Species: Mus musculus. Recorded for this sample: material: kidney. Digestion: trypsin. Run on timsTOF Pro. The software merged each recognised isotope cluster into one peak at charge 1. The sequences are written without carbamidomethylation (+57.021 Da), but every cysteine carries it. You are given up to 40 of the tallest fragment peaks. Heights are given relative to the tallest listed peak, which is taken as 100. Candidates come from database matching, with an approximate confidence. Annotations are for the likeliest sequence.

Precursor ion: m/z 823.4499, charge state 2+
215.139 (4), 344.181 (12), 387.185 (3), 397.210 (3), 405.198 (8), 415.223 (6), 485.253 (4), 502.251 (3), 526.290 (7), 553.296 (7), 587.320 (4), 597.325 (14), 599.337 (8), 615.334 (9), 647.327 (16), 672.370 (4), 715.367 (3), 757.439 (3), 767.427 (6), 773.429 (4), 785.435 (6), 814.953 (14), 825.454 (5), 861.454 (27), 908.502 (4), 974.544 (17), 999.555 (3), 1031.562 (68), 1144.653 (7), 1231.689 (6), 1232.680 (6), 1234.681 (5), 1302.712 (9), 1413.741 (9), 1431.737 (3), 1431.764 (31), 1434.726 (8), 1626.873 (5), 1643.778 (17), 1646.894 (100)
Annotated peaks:
y3 +EEK	405.198
y5 +EI	647.327
y6 +K[hydroxyisobutyryl]	861.454
y7 +L	974.544
y8 +G	1031.562
y9 +L	1144.653
y10 +S	1231.689
y11 +A	1302.712
y12 +E	1431.764
b2 +TL	215.139
b3 +E	344.181
b4 +A	415.223
b5 +S	502.251
b6 +L	615.334
b8 +GL	785.435
b9 +K[hydroxyisobutyryl]	999.555
y3-H2O	387.185
y12-H2O	1413.741
b4-H2O	397.210
b6-H2O	597.325
b8-H2O	767.427
Candidates, best first:
* TLEASLGLK[hydroxyisobutyryl]EIEEK - 90%
Mods: hydroxyisobutyrylation on K9
Chemical formula: C72H124N16O27
Theoretical neutral mass: 1644.8822 Da
Share of listed intensity explained: 56%
Protein's organism: Mus musculus
Observed mass: 1644.885 Da
Order not shown by the fragments: T1-L2, E10-I11, E12-K14